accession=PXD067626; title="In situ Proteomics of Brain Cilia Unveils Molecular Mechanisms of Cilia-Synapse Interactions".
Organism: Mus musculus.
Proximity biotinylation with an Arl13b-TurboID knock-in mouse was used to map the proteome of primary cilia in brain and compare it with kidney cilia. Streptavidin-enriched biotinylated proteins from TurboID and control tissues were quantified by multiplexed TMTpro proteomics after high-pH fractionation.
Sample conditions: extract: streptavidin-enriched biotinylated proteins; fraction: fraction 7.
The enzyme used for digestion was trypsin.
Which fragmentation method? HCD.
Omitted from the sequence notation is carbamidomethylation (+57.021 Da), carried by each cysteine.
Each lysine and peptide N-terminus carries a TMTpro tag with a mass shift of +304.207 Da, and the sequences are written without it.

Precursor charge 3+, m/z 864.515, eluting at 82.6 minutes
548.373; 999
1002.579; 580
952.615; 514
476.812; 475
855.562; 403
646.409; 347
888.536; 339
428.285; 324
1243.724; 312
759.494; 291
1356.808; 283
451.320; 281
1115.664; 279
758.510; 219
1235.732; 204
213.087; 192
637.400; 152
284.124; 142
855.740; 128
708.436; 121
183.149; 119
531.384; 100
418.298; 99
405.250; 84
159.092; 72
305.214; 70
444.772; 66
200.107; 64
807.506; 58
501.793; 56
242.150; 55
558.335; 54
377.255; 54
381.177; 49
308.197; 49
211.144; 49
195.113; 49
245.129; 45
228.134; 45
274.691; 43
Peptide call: LLDLENIQIPDAPPPIPK - confident, 99%
Mods: only the fixed ones | Intensity explained: 89% | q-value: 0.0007 | Taxon: Mus musculus | Precursor neutral mass: 2590.523 Da | Order not fixed by the main ion series: P10-A12, P15-I16
What each peak is: int IP-CO = 183.149 | int PP = 195.113 | int IP = 211.144 | int PD = 213.087 | int NI = 228.134 | int IQ = 242.150 | y2 2+ = 274.691 | int PDA = 284.124 | cleaved tag = 305.214 | int PPI = 308.197 | int PDAP = 381.177 | int PPPI = 405.250 | b1 = 418.298 | y5 2+ = 428.285 | y1 = 451.320 | y6 2+ = 476.812 | b2 = 531.384 | y2 = 548.373 | b3 = 646.409 | y4 = 758.510 | b4 = 759.494 | y5 = 855.562 | b5 = 888.536 | y6 = 952.615 | b6 = 1002.579 | b7 = 1115.664 | y9 = 1235.732 | b8 = 1243.724 | b9 = 1356.808